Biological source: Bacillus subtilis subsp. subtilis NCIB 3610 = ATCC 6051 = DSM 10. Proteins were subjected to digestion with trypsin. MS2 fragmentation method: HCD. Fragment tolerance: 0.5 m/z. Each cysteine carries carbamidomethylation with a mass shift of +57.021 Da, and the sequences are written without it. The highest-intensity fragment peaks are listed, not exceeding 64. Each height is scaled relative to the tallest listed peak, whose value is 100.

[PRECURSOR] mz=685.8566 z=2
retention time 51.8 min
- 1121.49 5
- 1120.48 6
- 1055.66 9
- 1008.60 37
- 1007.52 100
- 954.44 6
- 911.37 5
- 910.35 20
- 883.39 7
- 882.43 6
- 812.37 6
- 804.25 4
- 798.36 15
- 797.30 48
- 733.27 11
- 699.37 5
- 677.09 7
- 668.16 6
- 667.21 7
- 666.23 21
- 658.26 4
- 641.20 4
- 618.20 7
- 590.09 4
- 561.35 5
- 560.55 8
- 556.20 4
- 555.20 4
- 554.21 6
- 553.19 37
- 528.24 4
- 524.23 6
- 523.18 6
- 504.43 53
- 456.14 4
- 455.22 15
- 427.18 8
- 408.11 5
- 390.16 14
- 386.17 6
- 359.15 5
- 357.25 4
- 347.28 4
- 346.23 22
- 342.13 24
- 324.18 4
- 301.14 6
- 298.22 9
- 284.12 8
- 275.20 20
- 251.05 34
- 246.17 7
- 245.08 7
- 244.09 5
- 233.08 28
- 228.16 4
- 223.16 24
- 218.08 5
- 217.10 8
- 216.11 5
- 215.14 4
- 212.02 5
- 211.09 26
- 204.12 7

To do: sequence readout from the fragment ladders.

Since the precursor at m/z 685.8566 has charge 2+, its neutral mass is 1369.699 Da.

In the y series, reading runs from the C-terminus and begins at water plus a proton (19.018):
y2 204.12: +185.10 = tentatively A + N, or G + K/Q, order unknown
y3 275.20: +71.08 = A
y4 390.16: +114.96 = D
y5 553.19: +163.03 = Y
y6 666.23: +113.04 = L/I
y7 797.30: +131.07 = M
y8 910.35: +113.05 = L/I
y9 1007.52: +97.17 = P
y10 1120.48: +112.96 = L/I
Remaining mass between the last y ion and MH+: 250.23 = tentatively H + L/I, or S + Y, order unknown

What the steps support is [250.23 Da]LPLMLYDA[185.10 Da]; they leave the rest open. Any L could be I.

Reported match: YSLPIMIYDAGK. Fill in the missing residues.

- YS: calculated 250.095, observed 250.23
- GK: calculated 185.116, observed 185.10
The whole peptide comes to 1369.695 Da, against 1369.699 measured.

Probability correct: 99%
Peak annotations:
204.12: y2
223.16: a2
233.08: b2-H2O
251.05: b2
275.20: y3
346.23: b3-H2O
390.16: y4
504.43: y9 2+
553.19: y5
554.21: y5 M+1
666.23: y6
667.21: y6 M+1
797.30: y7
798.36: y7 M+1
910.35: y8
911.37: y8 M+1
1007.52: y9
1008.60: y9 M+1
1120.48: y10
1121.49: y10 M+1